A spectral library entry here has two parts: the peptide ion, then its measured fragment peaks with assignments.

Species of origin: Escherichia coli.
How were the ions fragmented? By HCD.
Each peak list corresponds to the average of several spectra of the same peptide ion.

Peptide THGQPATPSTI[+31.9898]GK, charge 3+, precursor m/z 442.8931
(98.985 286)
(101.071 232) = immonium Q
(102.055 185)
(110.072 405) = immonium H
(115.087 106)
(120.081 130)
(127.015 197)
(129.102 1000) = y1-H2O
(130.086 219) = y1-NH3
(136.076 285)
(139.087 122)
(147.113 354) = y1
(155.046 189)
(155.081 97)
(157.097 92)
(167.081 169)
(171.149 283)
(173.092 241)
(175.119 328)
(183.078 409)
(183.113 102)
(185.092 106)
(185.165 127)
(186.123 91) = y2-H2O
(195.088 128)
(201.086 114)
(204.134 243) = y2
(239.114 478) = b2
(244.092 95)
(246.158 125)
(261.127 192) = b5^2
(268.129 173)
(290.146 153)
(296.135 169) = b3
(296.645 162) = b6^2
(301.678 156)
(313.160 129)
(317.218 114)
(347.168 153) = b7^2
(356.205 105)
(371.150 201)
(372.692 110)
(396.197 117) = a4
(399.145 150)
(405.172 208)
(408.192 134)
(410.231 214)
(418.266 91)
(424.193 964) = b4
(426.240 112)
(434.244 217)
(465.707 96)
(504.240 157)
(546.291 141)
(572.292 99)
(589.298 107)
(592.282 175) = b6
(600.336 172)
(602.349 329)
(658.365 159)
(678.319 136)
(684.355 176)
(688.362 344)
(693.338 130)
Estimated probability: 99%

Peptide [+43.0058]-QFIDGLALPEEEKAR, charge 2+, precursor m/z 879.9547
(101.072 74) = immonium Q
(120.081 86) = immonium F
(129.066 41)
(129.103 69)
(136.076 182)
(144.077 112) = a1
(147.113 30)
(172.072 672) = b1
(173.129 41)
(175.119 121) = y1
(185.165 38)
(201.124 64)
(204.135 29)
(215.139 30)
(219.149 28)
(233.165 46)
(242.150 43) = GLA internal
(246.156 36) = y2
(274.119 89)
(274.187 34)
(276.135 31)
(286.139 65) = IDG internal
(302.114 54) = b2-NH3
(302.563 64)
(319.140 712) = b2
(357.177 54) = DGLA internal
(361.199 36)
(373.208 36)
(374.251 62) = y3
(376.186 30) = FID internal
(387.203 129)
(404.228 46) = a3
(415.197 108) = b3-NH3
(429.719 43) = y7^2
(432.224 190) = b3
(433.205 74) = FIDG internal
(501.755 65)
(503.294 50) = y4
(504.245 35)
(530.225 42) = b4-NH3
(547.251 39) = b4
(561.313 46)
(587.245 76) = b5-NH3
(604.272 255) = b5
(632.336 66) = y5
(717.356 95) = b6
(761.377 29) = y6
(777.389 84)
(788.393 45) = b7
(841.404 46) = y7-NH3
(849.446 29)
(858.430 1000) = y7
(971.514 388) = y8
(1002.500 469)
(1042.552 591) = y9
(1046.562 32)
(1130.558 85)
(1155.635 86) = y10
(1212.657 346) = y11
(1310.661 34) = y12-NH3
(1327.683 501) = y12
(1344.667 50)
(1440.767 120) = y13
(1587.838 66) = y14
Estimated probability: 99%

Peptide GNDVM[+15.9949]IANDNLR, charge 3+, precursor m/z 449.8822
(147.113 61)
(152.071 80)
(155.045 72) = b2-NH3
(159.092 127)
(172.071 231) = b2
(175.119 179) = y1
(187.108 92)
(187.144 222)
(215.139 89)
(225.098 190)
(267.108 73)
(269.088 117) = b3-H2O
(270.072 148) = b3-NH3
(287.098 889) = b3
(288.203 86) = y2
(289.162 92)
(323.134 83)
(340.162 117)
(341.145 274)
(354.142 104)
(358.172 214) = a4
(369.140 182) = b4-NH3
(386.165 178) = b4
(390.206 108)
(402.245 219) = y3
(416.297 77)
(418.137 71)
(424.183 99)
(425.180 93)
(461.245 99)
(472.186 63)
(494.198 83)
(500.183 107)
(512.209 66)
(517.206 61)
(517.276 69) = y4
(518.268 609)
(573.273 91)
(607.281 275)
(617.331 75)
(623.004 197)
(625.292 147)
(631.313 320) = y5
(659.699 87)
(662.336 73)
(665.703 344)
(666.370 517)
(679.317 112)
(697.326 355)
(702.352 952) = y6
(720.356 72)
(738.378 145)
(761.413 82)
(773.436 65)
(795.393 88)
(810.407 127)
(815.435 862) = y7
(879.433 218)
(899.477 63)
(929.450 71)
(946.476 1000)
(1045.539 119)
(1097.632 94)
(1118.570 74)
Estimated probability: 99%